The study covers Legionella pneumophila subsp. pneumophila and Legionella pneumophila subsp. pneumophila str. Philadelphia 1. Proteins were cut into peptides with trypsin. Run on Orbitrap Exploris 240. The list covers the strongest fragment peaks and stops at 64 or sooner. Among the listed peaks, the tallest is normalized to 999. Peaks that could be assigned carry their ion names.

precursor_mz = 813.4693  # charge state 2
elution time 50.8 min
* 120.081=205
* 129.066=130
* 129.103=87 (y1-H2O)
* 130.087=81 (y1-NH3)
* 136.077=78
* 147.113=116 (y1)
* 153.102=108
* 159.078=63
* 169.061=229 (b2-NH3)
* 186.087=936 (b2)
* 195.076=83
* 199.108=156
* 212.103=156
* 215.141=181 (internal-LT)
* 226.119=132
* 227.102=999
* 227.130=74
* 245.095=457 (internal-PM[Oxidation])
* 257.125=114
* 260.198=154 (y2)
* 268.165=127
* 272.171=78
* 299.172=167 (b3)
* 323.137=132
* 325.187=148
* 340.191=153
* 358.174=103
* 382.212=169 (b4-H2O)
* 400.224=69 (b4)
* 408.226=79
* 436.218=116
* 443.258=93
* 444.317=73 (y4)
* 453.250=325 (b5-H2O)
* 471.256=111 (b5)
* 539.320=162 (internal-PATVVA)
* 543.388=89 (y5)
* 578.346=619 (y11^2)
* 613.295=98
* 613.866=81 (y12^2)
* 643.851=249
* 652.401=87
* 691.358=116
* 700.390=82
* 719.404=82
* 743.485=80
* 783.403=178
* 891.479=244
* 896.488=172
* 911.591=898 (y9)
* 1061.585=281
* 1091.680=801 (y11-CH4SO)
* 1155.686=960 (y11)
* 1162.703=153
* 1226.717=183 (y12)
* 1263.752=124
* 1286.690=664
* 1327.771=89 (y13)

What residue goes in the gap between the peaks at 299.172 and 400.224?
The distance between the peaks is 101.052, which fits the residue mass of threonine (T), 101.048.

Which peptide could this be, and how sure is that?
{"GQLTAPM[Oxidation]PATVVAILK": 0.99}

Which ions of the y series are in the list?
y1, y2, y4, y5, y9, y11, y12 and y13.

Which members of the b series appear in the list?
b2, b3, b4 and b5.

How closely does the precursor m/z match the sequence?
The error is +1.1 ppm relative to the theoretical m/z of 813.4684.